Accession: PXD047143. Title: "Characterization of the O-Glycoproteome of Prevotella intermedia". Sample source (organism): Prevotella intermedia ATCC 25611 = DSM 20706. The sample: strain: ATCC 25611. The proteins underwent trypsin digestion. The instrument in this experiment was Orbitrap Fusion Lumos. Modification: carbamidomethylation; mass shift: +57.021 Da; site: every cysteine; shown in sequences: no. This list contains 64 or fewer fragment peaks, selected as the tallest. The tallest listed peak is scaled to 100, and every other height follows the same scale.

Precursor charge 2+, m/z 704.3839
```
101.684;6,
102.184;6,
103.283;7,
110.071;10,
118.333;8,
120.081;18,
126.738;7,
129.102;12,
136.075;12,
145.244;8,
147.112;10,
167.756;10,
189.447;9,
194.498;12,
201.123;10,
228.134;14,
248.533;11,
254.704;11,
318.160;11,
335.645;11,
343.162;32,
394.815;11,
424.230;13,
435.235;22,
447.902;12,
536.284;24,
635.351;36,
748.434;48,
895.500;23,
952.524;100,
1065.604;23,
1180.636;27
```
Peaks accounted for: 952.524 y8; 748.434 y6; 635.351 y5; 343.162 b3; 1180.636 y10; 536.284 y4; 895.500 y7; 1065.604 y9; 435.235 y3; 120.081 Imm-F; 228.134 b2; 136.075 Imm-Y; 201.123 int VT
Putative IDs:
1. INDLGFIVTPYR [0.99]
Elemental formula: C66H102N16O18
Calculated monoisotopic mass: 1406.7558 Da
Precursor mass error: -1.8 ppm
Explained intensity: 68%
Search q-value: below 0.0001
Protein match: DNA-directed RNA polymerase (rpoB, K4LMZ7)
Residues whose order the peaks leave open: I1-N2, P10-R12